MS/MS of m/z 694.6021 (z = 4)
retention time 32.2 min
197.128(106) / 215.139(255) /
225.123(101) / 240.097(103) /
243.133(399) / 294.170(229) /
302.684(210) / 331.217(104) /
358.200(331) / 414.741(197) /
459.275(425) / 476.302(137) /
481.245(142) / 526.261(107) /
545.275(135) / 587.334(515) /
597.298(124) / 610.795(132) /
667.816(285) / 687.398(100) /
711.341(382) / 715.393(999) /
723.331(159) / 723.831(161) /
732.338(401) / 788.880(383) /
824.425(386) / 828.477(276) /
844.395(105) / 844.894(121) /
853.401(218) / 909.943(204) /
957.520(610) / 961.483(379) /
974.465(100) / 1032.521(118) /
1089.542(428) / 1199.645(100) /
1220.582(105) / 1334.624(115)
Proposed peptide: (+229.16)-TQQQLELEIENMGAHLNAYTSR (99%)
Mods: a TMT 6/10/11-plex tag on the N-terminus
Monoisotopic mass: 2774.3860 Da
Precursor mass error: -2.4 ppm
Bonds covered: 18 of 21
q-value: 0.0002
From protein: mitochondrial processing peptidase (CTHT_0055060, G0SBW8)
Location: 136-157
Protein's organism: Chaetomium thermophilum
Measured neutral mass: 2774.379 Da
Stretches of unproven order: Y19-R22
Fragment matches: 215.14 (LE-CO internal) | 225.12 (LE-H2O internal) | 243.13 (LE internal) | 331.22 (b1) | 459.28 (b2) | 481.25 (y8++) | 526.26 (y4) | 545.28 (y10++) | 587.33 (b3) | 597.30 (y5) | 610.80 (y11++) | 667.82 (y12++) | 687.40 (a4) | 711.34 (y6) | 715.39 (b4) | 723.33 (y13-H2O++) | 723.83 (y13-NH3++) | 732.34 (y13++) | 788.88 (y14++) | 824.43 (y7) | 828.48 (b5) | 844.40 (y15-H2O++) | 844.89 (y15-NH3++) | 853.40 (y15++) | 909.94 (y16++) | 957.52 (b6) | 961.48 (y8) | 974.47 (y17++) | 1032.52 (y9) | 1089.54 (y10) | 1199.65 (b8) | 1220.58 (y11) | 1334.62 (y12)

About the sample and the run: Organism(s): Thermochaetoides thermophila. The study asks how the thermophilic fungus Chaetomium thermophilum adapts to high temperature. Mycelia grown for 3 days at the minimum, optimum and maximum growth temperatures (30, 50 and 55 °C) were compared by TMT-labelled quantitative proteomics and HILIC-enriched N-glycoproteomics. Digest: trypsin. Precursors were fragmented using HCD; instrument: Q Exactive Plus.